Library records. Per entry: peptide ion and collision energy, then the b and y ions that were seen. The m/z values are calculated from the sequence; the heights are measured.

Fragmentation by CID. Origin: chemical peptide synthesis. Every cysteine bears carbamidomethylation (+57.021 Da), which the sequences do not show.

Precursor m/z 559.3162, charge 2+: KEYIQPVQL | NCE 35
258.145 20 b2
260.160 140 y2
380.205 30 b6^2
421.208 30 b3
429.740 120 b7^2
456.282 989 y4
493.769 639 b8^2
534.292 260 b4
584.340 170 y5
662.351 999 b5
697.424 20 y6
759.404 10 b6
858.472 350 b7
860.488 20 y7
986.531 100 b8

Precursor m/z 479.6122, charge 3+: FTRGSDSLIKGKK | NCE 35
147.113 67 y1
230.666 27 y4^2
287.208 81 y5^2
332.229 175 y3
343.750 27 y6^2
376.172 54 b7^2
387.266 607 y7^2
405.224 27 b3
432.714 40 b8^2
444.779 54 y8^2
460.324 283 y4
462.246 108 b4
489.256 27 b9^2
516.806 67 y10^2
549.278 27 b5
553.304 40 b10^2
573.408 580 y5
581.814 189 b11^2
594.857 27 y11^2
645.380 999 y12^2
664.305 972 b6
686.492 27 y6
751.337 203 b7
864.421 338 b8
977.505 310 b9
1105.600 54 b10

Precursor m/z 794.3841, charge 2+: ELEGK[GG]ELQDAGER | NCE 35
243.134 20 b2
304.162 40 y2
361.183 320 y3
372.177 60 b3
429.198 170 b4
432.220 889 y4
547.247 799 y5
578.778 20 b9^2
580.289 130 y9^2
608.799 569 y10^2
614.296 20 b10^2
671.336 200 b5
673.321 340 y11^2
675.306 669 y6
729.863 80 y12^2
788.390 280 y7
800.378 30 b6
913.463 140 b7
917.432 999 y8
1041.521 150 b8
1156.548 170 b9
1159.570 70 y9
1216.592 290 y10
1227.585 110 b10
1284.607 20 b11
1345.634 50 y11
1413.649 50 b12

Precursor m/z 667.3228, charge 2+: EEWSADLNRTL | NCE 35
233.150 220 y2
259.092 140 b2
389.251 340 y3
445.172 140 b3
503.294 849 y4
532.204 90 b4
538.280 669 y9^2
551.252 160 b9^2
601.775 829 b10^2
603.241 170 b5
616.378 500 y5
718.268 100 b6
731.405 999 y6
802.442 539 y7
831.352 150 b7
889.474 659 y8
945.395 60 b8
1075.553 280 y9
1101.496 310 b9
1202.544 20 b10

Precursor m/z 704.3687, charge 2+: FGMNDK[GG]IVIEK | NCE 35
205.097 20 b2
276.155 360 y2
301.200 10 y5^2
336.138 40 b3
389.239 689 y3
422.269 30 y6^2
450.181 150 b4
460.718 10 b7^2
479.782 30 y7^2
488.308 649 y4
510.253 20 b8^2
536.803 250 y8^2
565.208 320 b5
566.795 30 b9^2
601.392 519 y5
602.324 999 y9^2
630.834 559 y10^2
807.345 210 b6
843.530 609 y6
920.429 460 b7
958.557 430 y7
1019.498 659 b8
1072.600 480 y8
1132.582 719 b9
1203.640 60 y9
1260.662 60 y10
1261.625 350 b10

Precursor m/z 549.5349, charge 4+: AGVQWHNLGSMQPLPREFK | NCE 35
228.134 86 b3
294.181 118 y2
340.169 11 b6^2
356.193 43 b4
397.191 21 b7^2
443.761 54 y7^2
453.733 86 b8^2
468.255 43 y12^3
482.243 32 b9^2
506.270 32 y13^3
507.790 21 y8^2
525.759 21 b10^2
573.310 21 y9^2
591.280 21 b11^2
613.982 999 y15^3
616.826 75 y10^2
634.653 54 b17^3
645.337 344 y11^2
655.309 97 b12^2
656.668 505 y16^3
676.378 43 y5
679.331 21 b6
683.676 32 b18^3
689.691 322 y17^3
701.879 64 y12^2
703.835 32 b13^2
758.901 75 y13^2
760.377 32 b14^2
827.430 21 y14^2
886.515 43 y7
920.470 21 y15^2